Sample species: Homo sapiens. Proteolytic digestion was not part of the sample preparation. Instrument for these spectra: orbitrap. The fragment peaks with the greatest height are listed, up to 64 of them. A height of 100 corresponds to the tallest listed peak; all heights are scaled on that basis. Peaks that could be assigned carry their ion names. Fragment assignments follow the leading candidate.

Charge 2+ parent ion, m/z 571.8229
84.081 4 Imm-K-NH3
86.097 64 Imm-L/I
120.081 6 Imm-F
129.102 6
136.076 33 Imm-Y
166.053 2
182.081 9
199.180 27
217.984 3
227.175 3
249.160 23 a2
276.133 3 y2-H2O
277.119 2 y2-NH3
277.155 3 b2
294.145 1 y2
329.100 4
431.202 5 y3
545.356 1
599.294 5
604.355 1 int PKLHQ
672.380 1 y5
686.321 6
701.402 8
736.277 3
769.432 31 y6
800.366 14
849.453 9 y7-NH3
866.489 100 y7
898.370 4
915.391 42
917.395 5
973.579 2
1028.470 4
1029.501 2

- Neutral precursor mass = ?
  First m/z − 1.00728, then × 2: 1141.631 Da.

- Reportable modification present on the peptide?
  None to report.

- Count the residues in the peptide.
  Residues: 9.

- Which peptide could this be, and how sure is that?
  1. IYPPKLHQF (very high)
Likely interfering peptide: LIDNSFNRY (2+), giving 182.081 y1, 227.175 b2, 599.294 y4, 686.321 y5, 800.366 y6, 915.391 y7